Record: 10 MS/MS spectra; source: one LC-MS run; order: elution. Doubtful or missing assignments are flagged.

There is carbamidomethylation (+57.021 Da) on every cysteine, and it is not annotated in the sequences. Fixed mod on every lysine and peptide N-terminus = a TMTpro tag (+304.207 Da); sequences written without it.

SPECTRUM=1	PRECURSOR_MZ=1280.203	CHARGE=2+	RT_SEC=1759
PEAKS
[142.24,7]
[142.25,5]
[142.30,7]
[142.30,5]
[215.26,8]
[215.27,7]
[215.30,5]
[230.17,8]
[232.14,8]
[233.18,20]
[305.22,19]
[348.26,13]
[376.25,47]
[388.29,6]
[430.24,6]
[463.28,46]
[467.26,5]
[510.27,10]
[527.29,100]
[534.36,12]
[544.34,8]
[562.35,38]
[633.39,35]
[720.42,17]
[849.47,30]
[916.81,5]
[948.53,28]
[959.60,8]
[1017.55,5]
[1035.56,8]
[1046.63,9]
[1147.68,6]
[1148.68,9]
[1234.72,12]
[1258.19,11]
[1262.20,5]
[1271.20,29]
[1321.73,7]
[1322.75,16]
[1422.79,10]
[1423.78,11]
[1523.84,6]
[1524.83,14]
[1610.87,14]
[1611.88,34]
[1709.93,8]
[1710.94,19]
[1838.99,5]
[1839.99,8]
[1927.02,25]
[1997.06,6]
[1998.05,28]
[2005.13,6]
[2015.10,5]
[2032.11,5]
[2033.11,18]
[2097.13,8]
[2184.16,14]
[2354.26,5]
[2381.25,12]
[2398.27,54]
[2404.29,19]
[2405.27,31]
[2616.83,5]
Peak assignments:
y2 +GR	232.14
y4 +PT	430.24
y5 +P	527.29
y6 +K	959.60
y7 +S	1046.63
y8 +T	1147.68
y9 +S	1234.72
y10 +S	1321.73
y11 +T	1422.79
y12 +T	1523.84
y13 +S	1610.87
y14 +V	1709.93
y15 +E	1838.99
y17 +AS	1997.06
b1 +A	376.25
b2 +S	463.28
b3 +V	562.35
b4 +A	633.39
b5 +S	720.42
b6 +E	849.47
b7 +V	948.53
b8 +S	1035.56
b15	2032.11
y5-NH3	510.27
b3-H2O	544.34
b8-H2O	1017.55
b15-NH3	2015.10
a1	348.26
a3	534.36
precursor-NH3 2+	1271.20
whole tag	305.22
y8 M+1	1148.68
y10 M+1	1322.75
y11 M+1	1423.78
y12 M+1	1524.83
y13 M+1	1611.88
y14 M+1	1710.94
y15 M+1	1839.99
y17 M+1	1998.05
b15 M+1	2033.11
Likeliest peptide: ASVASEVSTTSSTSKPPTGR picked at isotope +1
Conf.: 0.99
Modified residues: only the fixed ones
Share of listed intensity explained: 72%
Residues the ladder does not order: P17-T18, G19-R20

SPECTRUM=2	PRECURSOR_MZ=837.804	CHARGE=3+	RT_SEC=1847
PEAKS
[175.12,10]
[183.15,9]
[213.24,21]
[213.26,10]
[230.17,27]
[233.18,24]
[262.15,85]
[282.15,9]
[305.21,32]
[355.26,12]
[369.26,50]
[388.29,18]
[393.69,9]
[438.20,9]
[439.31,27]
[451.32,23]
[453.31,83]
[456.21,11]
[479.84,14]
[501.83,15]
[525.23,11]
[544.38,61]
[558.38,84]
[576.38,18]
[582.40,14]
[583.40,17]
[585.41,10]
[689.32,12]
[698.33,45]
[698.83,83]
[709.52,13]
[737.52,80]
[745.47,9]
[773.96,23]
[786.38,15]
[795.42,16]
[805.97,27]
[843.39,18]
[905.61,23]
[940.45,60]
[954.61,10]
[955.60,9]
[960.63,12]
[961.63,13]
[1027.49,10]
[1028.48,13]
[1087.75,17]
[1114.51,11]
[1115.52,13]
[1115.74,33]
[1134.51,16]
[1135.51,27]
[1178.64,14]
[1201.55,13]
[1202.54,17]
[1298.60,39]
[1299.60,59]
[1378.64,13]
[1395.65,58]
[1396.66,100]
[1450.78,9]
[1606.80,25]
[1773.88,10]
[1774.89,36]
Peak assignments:
y1 +R	175.12
y2 +S	262.15
y6	689.32
y7 +P	786.38
y7 2+	393.69
y8 +G	843.39
y9 +P	940.45
y10 +S	1027.49
y11 +S	1114.51
y12 +S	1201.55
y13 +P	1298.60
y14 +P	1395.65
y14 2+	698.33
y18	1773.88
b1 +K	737.52
b1 2+	369.26
b3 +PA	905.61
b3 2+	453.31
b4 2+ +P	501.83
b5 +L	1115.74
b5 2+	558.38
a1	709.52
a5	1087.75
internal PPS	282.15
internal PPSSS	456.21
internal PPSQD	525.23
whole tag	305.21
y14 2+ M+1	698.83
y10 M+1	1028.48
y11 M+1	1115.52
y12 M+1	1202.54
y13 M+1	1299.60
y14 M+1	1396.66
y18 M+1	1774.89
Likeliest peptide: KPAPLPPSSSPGPPSQDSR picked at isotope +1
Conf.: 0.99
Modified residues: only the fixed ones
Share of listed intensity explained: 69%
Residues the ladder does not order: P2-A3, P14-D17

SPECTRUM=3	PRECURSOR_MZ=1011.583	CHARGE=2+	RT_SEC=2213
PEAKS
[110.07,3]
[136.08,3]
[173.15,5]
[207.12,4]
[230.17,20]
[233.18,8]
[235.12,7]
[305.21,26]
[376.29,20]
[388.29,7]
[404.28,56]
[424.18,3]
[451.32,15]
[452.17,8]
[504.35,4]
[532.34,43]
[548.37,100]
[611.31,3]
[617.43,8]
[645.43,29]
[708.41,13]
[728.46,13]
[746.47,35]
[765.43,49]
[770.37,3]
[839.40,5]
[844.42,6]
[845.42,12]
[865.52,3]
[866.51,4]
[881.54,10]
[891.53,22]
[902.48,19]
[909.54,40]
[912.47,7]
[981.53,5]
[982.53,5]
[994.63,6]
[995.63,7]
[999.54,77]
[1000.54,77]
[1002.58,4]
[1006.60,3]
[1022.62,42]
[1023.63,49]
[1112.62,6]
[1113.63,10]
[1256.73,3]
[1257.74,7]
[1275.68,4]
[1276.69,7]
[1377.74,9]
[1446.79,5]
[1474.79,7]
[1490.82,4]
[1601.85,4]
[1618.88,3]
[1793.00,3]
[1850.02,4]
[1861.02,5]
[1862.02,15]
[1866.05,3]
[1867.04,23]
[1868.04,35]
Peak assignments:
y1 +K	451.32
y2 +P	548.37
y3 +C	708.41
y4 +G	765.43
y5 +H	902.48
y6 +P	999.54
y7 +L	1112.62
y8 +Y	1275.68
b1 +V	404.28
b2 +Q	532.34
b3 +L	645.43
b4 +T	746.47
b5 +Y	909.54
b6 +L	1022.62
b8 +PH	1256.73
b4-H2O	728.46
b5-H2O	891.53
a1	376.29
a2	504.35
a3	617.43
a5	881.54
a6	994.63
precursor-NH3 2+	1002.58
internal PH-CO	207.12
internal PH	235.12
internal PHGC	452.17
immonium H	110.07
immonium Y	136.08
whole tag	305.21
a6 M+1	995.63
y6 M+1	1000.54
b6 M+1	1023.63
y7 M+1	1113.63
b8 M+1	1257.74
y8 M+1	1276.69
Likeliest peptide: VQLTYLPHGCPK picked at isotope +1
Conf.: 0.99
Modified residues: only the fixed ones
Share of listed intensity explained: 79%
Residues the ladder does not order: none

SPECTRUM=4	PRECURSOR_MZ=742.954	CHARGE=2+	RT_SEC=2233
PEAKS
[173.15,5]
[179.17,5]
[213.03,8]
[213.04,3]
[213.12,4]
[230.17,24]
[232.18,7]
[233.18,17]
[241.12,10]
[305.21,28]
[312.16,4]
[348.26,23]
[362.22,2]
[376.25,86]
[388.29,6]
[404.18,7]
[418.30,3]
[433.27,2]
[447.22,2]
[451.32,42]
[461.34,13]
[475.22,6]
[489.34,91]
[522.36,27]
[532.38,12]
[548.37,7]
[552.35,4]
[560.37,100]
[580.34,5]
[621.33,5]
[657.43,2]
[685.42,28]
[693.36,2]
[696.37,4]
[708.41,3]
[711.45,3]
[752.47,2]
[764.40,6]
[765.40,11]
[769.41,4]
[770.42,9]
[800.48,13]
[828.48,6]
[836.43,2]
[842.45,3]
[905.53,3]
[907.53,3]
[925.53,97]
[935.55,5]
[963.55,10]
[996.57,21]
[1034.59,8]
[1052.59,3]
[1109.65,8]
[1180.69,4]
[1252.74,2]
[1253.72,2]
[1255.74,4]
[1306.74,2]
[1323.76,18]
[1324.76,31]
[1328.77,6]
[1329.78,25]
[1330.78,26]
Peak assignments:
y1 +K	451.32
y2 +A	522.36
y3 +Y	685.42
y4 +E[Methyl]	828.48
y5 +P	925.53
y6 +A	996.57
y7 +L	1109.65
b1 +A	376.25
b2 +L	489.34
b3 +A	560.37
b4 +P	657.43
b5 +E[Methyl]	800.48
b6 +Y	963.55
b7 +A	1034.59
y5-H2O	907.53
a1	348.26
a2	461.34
a3	532.38
a6	935.55
internal PE[Methyl]-CO	213.12
internal PE[Methyl]	241.12
internal APE[Methyl]	312.16
internal PE[Methyl]Y	404.18
internal APE[Methyl]Y	475.22
whole tag	305.21
Likeliest peptide: ALAPE[Methyl]YAK
Conf.: 0.90
Modified residues: methylation on E5
Share of listed intensity explained: 70%
Residues the ladder does not order: none

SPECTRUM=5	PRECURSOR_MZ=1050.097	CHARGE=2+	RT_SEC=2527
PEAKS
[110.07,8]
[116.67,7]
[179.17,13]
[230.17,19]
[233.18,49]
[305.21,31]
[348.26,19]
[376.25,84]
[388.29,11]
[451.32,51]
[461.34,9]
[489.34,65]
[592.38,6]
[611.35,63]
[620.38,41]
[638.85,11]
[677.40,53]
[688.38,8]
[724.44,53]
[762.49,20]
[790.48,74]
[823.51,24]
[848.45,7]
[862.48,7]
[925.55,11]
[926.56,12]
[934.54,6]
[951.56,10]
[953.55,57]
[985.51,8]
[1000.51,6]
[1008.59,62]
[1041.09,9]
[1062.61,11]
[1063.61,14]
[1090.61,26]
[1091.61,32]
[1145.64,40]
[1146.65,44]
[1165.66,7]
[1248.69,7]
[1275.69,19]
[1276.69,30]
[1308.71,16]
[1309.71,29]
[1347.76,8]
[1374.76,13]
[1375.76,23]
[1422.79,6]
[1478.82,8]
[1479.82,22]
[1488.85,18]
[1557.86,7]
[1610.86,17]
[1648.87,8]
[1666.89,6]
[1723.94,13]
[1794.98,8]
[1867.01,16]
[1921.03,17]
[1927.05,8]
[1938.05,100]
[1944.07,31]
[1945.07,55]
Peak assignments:
y1 +K	451.32
y2 +C	611.35
y3 +L	724.44
y4 +V	823.51
y5 +Q	951.56
y6 +G	1008.59
y7 +H	1145.64
y8 +Y	1308.71
y10 +GL	1478.82
b1 +A	376.25
b2 +L	489.34
b3 +M	620.38
b4 +G	677.40
b5 +L	790.48
b6 +Y	953.55
b7 +H	1090.61
b9 +GQ	1275.69
b10 +V	1374.76
y5-NH3	934.54
a1	348.26
a2	461.34
a3	592.38
a5	762.49
a6	925.55
a7	1062.61
immonium H	110.07
whole tag	305.21
a6 M+1	926.56
a7 M+1	1063.61
b7 M+1	1091.61
y7 M+1	1146.65
b9 M+1	1276.69
y8 M+1	1309.71
b10 M+1	1375.76
y10 M+1	1479.82
Likeliest peptide: ALMGLYHGQVLCK picked at isotope +1
Conf.: 0.99
Modified residues: only the fixed ones
Share of listed intensity explained: 69%
Residues the ladder does not order: none

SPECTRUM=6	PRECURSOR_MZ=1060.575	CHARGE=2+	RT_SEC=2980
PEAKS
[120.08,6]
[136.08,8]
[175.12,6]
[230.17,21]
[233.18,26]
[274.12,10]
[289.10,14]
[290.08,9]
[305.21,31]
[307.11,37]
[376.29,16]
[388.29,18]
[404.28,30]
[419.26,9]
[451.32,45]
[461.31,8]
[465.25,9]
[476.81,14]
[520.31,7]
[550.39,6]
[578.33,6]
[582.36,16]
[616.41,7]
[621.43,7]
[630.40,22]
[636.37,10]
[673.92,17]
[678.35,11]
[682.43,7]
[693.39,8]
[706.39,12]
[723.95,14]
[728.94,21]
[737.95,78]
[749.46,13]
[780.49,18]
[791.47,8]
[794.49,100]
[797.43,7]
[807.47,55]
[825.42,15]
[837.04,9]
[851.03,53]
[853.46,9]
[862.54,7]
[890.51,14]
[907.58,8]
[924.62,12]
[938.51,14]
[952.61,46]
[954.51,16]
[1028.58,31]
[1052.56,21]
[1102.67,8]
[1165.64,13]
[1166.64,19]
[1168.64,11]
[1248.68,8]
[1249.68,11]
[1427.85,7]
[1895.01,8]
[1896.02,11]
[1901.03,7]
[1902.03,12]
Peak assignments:
y1 +K	451.32
y2 +M	582.36
y4 +PQ	807.47
y5 +M[Oxidation]	954.51
b1 +V	404.28
b2 +G	461.31
b4 +GC	678.35
b5 +F	825.42
b6 +L	938.51
b7 +N	1052.56
b8 +L	1165.64
y3-NH3	693.39
y5-CH4SO	890.51
b9-CH4SO	1248.68
a1	376.29
a5	797.43
immonium F	120.08
whole tag	305.21
b8 M+1	1166.64
b9-CH4SO M+1	1249.68
Likeliest peptide: VGGCFLNLM[Oxidation]PQMK picked at isotope +1
Conf.: 0.99
Modified residues: oxidation on M9
Share of listed intensity explained: 32%
Residues the ladder does not order: G3-C4, P10-Q11

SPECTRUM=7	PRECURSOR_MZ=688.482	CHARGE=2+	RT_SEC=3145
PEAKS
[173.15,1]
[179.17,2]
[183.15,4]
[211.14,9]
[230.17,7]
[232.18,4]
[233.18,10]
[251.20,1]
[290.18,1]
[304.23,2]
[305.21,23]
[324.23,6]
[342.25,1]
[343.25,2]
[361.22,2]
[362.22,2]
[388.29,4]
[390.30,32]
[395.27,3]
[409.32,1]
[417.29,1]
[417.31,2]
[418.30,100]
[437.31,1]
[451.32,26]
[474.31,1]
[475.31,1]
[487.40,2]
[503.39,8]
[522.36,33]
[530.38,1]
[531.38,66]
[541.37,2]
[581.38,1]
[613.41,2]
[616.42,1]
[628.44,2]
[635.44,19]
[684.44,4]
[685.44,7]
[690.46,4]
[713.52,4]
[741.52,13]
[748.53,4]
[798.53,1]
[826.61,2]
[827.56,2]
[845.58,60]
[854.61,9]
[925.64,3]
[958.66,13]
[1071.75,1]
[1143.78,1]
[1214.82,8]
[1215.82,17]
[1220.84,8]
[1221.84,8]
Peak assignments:
y1 +K	451.32
y2 +A	522.36
y3 +I	635.44
y4 +I	748.53
y5 +P	845.58
y6 +I	958.66
b1 +I	418.30
b2 +I	531.38
b3 +P	628.44
b4 +I	741.52
b5 +I	854.61
b6 +A	925.64
a1	390.30
a2	503.39
a4	713.52
a5	826.61
internal IP-CO	183.15
internal IP	211.14
internal IPI	324.23
internal PIIA	395.27
internal IPII	437.31
whole tag	305.21
Likeliest peptide: IIPIIAK
Conf.: 0.50
Also possible: IIPLIAK [0.50]

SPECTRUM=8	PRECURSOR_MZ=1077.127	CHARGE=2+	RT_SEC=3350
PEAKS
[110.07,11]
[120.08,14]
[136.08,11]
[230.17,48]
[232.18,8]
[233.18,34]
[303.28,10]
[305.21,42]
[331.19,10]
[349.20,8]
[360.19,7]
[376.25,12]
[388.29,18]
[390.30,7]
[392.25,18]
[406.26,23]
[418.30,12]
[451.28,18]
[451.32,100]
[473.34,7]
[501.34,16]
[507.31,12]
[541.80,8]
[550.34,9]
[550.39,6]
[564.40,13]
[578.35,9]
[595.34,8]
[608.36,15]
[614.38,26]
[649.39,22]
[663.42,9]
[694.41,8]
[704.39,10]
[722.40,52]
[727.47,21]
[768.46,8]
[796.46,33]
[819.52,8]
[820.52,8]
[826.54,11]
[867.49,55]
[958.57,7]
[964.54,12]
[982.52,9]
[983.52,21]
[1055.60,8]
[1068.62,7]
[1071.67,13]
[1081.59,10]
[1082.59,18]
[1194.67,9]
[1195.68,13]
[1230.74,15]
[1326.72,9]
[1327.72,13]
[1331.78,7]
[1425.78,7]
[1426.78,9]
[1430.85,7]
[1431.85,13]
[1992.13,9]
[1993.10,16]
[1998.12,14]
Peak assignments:
y1 +K	451.32
y2 +Y	614.38
y3 +L	727.47
y4 +V	826.54
b1 +T	406.26
b2 +T	507.31
b3 +T	608.36
b4 +N	722.40
b6 +PY	982.52
b7 +V	1081.59
b8 +L	1194.67
b4-H2O	704.39
a4	694.41
internal PYV	360.19
immonium Y	136.08
whole tag	305.21
b6 M+1	983.52
b7 M+1	1082.59
b8 M+1	1195.68
Likeliest peptide: TTTNPYVLMVLYK picked at isotope +2
Conf.: 0.99
Modified residues: only the fixed ones
Share of listed intensity explained: 41%
Residues the ladder does not order: P5-Y6

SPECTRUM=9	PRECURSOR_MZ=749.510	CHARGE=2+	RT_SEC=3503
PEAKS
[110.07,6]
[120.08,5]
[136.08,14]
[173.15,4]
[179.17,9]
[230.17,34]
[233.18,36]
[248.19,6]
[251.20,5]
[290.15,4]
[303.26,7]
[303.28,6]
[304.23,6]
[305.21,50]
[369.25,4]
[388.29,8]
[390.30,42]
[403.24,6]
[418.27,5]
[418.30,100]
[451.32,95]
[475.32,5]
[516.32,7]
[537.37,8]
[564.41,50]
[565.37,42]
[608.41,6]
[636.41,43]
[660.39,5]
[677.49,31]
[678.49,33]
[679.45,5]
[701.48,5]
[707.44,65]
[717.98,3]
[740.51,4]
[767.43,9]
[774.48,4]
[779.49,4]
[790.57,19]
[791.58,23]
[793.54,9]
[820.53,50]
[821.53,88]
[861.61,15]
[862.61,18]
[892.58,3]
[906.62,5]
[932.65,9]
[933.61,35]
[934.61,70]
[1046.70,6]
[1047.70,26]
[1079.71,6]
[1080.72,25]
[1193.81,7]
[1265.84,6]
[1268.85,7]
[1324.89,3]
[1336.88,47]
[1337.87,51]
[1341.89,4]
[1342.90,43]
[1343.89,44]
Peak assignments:
y1 +K	451.32
y2 +I	564.41
y3 +L	677.49
y4 +L	790.57
y5 +A	861.61
y6 +A	932.65
y7 +F	1079.71
b1 +L	418.30
b2 +F	565.37
b3 +A	636.41
b4 +A	707.44
b5 +L	820.53
b6 +L	933.61
b7 +I	1046.70
a1	390.30
a2	537.37
a3	608.41
a4	679.45
internal FAA	290.15
internal AALL	369.25
internal FAAL	403.24
immonium F	120.08
whole tag	305.21
y3 M+1	678.49
y4 M+1	791.58
b5 M+1	821.53
y5 M+1	862.61
b6 M+1	934.61
b7 M+1	1047.70
y7 M+1	1080.72
Likeliest peptide: LFAALLIK picked at isotope +1
Conf.: 0.99
Modified residues: only the fixed ones
Share of listed intensity explained: 70%
Residues the ladder does not order: none

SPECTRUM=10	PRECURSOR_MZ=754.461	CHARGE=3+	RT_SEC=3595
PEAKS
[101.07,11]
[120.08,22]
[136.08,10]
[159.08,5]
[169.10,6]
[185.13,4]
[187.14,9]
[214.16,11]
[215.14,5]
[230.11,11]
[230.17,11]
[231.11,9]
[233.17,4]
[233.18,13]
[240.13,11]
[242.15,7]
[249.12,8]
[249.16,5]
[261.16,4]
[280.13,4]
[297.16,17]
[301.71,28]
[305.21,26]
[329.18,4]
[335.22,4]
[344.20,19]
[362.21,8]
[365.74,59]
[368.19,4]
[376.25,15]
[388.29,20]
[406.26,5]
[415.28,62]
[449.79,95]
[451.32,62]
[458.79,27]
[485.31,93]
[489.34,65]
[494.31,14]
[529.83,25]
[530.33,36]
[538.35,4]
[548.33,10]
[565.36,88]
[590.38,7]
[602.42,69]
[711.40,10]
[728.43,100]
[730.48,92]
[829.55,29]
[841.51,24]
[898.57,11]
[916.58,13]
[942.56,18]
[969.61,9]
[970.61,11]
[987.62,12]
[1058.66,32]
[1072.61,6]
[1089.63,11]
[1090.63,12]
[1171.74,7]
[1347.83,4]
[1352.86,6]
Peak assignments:
y1 +K	451.32
y2 +N	565.36
y3 +Y	728.43
y4 +L	841.51
y5 +T	942.56
y6 +F	1089.63
b1 +A	376.25
b2 +I	489.34
b3 +I	602.42
b4 +Q	730.48
b5 +V	829.55
b6 +S	916.58
b7 +A	987.62
b8 +A	1058.66
b9 +L	1171.74
y2-NH3	548.33
y3-NH3	711.40
b6-H2O	898.57
b7-H2O	969.61
internal SA	159.08
internal AL	185.13
internal TL-CO	187.14
internal TL	215.14
internal SAA	230.11
internal FT-H2O	231.11
internal LF-CO	233.17
internal IQ	242.15
internal FT	249.12
internal LF	261.16
internal VSAA	329.18
internal LFT-H2O	344.20
internal LFT	362.21
immonium Q	101.07
immonium F	120.08
immonium Y	136.08
whole tag	305.21
b7-H2O M+1	970.61
y6 M+1	1090.63
Likeliest peptide: AIIQVSAALFTLYNK picked at isotope +1
Conf.: 0.99
Modified residues: only the fixed ones
Share of listed intensity explained: 60%
Residues the ladder does not order: none

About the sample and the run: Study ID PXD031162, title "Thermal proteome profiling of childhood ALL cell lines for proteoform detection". Origin (species): Homo sapiens. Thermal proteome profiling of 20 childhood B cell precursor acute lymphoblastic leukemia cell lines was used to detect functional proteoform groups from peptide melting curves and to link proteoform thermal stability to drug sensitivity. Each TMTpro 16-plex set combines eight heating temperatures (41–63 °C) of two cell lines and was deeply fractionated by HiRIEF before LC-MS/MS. Sample details: material: cells; health: childhood B cell precursor acute lymphoblastic leukemia; extract: soluble protein after heat treatment; fraction: 56. Digest: trypsin. The spectra come from Q Exactive HF, and fragmentation was by HCD.